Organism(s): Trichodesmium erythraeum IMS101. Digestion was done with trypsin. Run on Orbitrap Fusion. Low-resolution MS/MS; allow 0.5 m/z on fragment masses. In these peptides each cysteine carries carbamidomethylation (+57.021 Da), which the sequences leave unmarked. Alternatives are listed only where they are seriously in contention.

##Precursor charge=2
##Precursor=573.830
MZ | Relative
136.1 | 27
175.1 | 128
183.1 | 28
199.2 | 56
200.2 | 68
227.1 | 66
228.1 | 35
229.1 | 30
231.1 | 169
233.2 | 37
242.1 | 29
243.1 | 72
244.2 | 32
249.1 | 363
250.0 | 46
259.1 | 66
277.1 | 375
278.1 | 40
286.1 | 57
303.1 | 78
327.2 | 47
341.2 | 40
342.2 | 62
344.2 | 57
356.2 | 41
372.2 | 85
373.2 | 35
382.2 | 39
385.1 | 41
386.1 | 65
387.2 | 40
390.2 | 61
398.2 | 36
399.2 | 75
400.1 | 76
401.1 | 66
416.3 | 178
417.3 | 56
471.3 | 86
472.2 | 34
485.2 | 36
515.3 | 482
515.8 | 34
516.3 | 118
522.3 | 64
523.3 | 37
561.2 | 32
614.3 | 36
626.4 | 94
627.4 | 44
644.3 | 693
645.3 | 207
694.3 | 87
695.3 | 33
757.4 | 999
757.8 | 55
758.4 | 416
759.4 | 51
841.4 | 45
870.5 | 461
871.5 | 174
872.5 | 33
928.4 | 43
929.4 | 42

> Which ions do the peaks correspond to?
* 175.1 = y1
* 303.1 = y2
* 416.3 = y3
* 515.3 = y4
* 644.3 = y5
* 757.4 = y6
* 870.5 = y7
* 277.1 = b2
* 390.2 = b3
* 286.1 = y2-NH3
* 398.2 = y3-H2O
* 399.2 = y3-NH3
* 626.4 = y5-H2O
* 259.1 = b2-H2O
* 372.2 = b3-H2O
* 485.2 = b4-H2O
* 614.3 = b5-H2O
* 249.1 = a2
* 417.3 = y3 13C
* 645.3 = y5 13C
* 871.5 = y7 13C

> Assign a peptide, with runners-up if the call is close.
* EFILEVLQR (confidence 99%)

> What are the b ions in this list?
b2 and b3.

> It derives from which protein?
SAM-dependent methyltransferase (Tery_4757, Q10VL3), residues 19 to 27.